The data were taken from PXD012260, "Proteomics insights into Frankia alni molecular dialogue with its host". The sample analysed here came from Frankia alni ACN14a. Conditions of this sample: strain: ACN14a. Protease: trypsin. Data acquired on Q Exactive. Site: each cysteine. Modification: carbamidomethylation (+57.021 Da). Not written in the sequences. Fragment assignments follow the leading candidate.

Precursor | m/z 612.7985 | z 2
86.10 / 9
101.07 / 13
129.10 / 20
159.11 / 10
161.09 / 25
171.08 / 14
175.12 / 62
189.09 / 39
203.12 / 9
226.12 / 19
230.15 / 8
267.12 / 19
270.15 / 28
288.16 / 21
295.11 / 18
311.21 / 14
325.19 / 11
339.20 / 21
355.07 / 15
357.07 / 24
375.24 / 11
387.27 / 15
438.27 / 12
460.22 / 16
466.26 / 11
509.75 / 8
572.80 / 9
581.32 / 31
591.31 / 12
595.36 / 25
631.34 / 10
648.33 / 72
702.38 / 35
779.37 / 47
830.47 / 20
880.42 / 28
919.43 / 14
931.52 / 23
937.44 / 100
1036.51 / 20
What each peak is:
175.12  y1 +R
375.24  y3 +SL
591.31  y5 +SE
648.33  y6 +G
779.37  y7 +M
880.42  y8 +T
937.44  y9 +G
1036.51  y10 +V
189.09  b2 +TS
288.16  b3 +V
919.43  y9-H2O
460.22  y9-H2O++
509.75  y10-H2O++
171.08  b2-H2O
270.15  b3-H2O
161.09  a2
86.10  immonium L/I
Best candidate: TSVGTMGSESLR
Confidence in the match: 0.99
Molecular formula: C48H85N15O20S; Mass error: +0.7 ppm; Share of listed intensity explained: 57%; Bonds covered: 8 of 11; Organism: Frankia alni; Stretches of unproven order: T1-S2, S8-E9, S10-L11
Likely co-fragmented peptide: M(ox)FTKAEDVLR/2 at m/z 613.32, with b2 295.11, y3 387.27, y5 631.34, y6 702.38, y7 830.47, y8 931.52